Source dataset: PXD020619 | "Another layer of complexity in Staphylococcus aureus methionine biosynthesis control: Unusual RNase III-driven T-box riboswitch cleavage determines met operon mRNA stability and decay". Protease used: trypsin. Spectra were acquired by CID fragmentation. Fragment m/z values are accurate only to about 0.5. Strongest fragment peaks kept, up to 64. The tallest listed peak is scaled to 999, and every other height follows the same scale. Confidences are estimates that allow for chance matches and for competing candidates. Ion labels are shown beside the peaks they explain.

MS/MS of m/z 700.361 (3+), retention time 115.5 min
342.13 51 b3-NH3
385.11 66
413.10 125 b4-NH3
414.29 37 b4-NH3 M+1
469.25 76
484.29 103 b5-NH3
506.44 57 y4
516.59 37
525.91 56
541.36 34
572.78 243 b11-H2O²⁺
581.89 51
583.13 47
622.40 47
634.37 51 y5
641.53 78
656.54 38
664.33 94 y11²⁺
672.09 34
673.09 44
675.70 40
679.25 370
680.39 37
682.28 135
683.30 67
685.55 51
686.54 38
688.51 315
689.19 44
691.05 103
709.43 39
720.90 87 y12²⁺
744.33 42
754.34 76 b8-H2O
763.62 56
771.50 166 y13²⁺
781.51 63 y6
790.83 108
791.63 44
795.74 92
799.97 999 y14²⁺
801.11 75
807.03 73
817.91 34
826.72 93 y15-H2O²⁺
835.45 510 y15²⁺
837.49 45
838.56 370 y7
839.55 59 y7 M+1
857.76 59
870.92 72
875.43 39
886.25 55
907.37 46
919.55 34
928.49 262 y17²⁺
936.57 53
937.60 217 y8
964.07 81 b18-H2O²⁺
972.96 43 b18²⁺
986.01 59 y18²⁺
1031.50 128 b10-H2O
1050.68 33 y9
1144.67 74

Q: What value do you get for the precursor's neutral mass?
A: By the relation M = (m/z − 1.00728) × 3, M is 2098.061 Da.

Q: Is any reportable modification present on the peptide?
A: Yes, a heavy SILAC label on K19.

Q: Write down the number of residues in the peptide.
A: Residue count: 19.

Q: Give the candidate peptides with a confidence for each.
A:
  QDDAAGTLYNIVGFQTHLK(+8) - 99%

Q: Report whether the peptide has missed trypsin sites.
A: It has none.

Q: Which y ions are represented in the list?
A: y4, y5, y6, y7, y8, y9, y11, y12, y13, y14, y15, y17 and y18.

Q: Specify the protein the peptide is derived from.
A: Methylenetetrahydrofolate--tRNA-(uracil-5-)-methyltransferase TrmFO (trmFO, A6QGF1), residues 266 to 284.